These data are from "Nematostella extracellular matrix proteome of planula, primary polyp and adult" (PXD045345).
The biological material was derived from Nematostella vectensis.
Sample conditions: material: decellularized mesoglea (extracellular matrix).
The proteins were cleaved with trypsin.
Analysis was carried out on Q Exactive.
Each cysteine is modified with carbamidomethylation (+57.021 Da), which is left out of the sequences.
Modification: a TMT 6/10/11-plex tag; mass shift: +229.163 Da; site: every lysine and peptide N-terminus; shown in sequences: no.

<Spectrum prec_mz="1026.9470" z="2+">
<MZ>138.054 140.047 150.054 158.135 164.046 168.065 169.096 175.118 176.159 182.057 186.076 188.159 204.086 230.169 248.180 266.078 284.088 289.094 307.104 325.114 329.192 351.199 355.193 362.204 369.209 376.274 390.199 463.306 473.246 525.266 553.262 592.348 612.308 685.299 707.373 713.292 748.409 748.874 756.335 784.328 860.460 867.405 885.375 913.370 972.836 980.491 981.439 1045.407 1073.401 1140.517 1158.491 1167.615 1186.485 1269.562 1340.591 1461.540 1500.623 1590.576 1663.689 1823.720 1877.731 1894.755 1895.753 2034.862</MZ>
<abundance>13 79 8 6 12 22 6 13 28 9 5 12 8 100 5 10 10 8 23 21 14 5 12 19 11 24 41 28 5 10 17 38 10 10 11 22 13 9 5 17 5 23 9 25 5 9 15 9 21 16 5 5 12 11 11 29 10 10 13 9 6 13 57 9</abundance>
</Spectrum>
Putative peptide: CYCAECICDESK
Estimated confidence: confident, 99%
Chemical formula: C77[13C]8H135N19[15N]2O29S4 | Monoisotopic mass: 2051.8827 Da | Cleavages seen: 11 of 11 | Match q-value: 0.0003 | Stretches of unproven order: none
Fragment annotation:
376.274 y1
463.306 y2
592.348 y3
707.373 y4
867.405 y5
980.491 y6
1140.517 y7
1269.562 y8
1340.591 y9
1500.623 y10
1663.689 y11
390.199 b1
553.262 b2
713.292 b3
784.328 b4
913.370 b5
1073.401 b6
1186.485 b7
1461.540 b9
1590.576 b10
362.204 a1
525.266 a2
685.299 a3
756.335 a4
885.375 a5
1045.407 a6
1158.491 a7
230.169 tag ion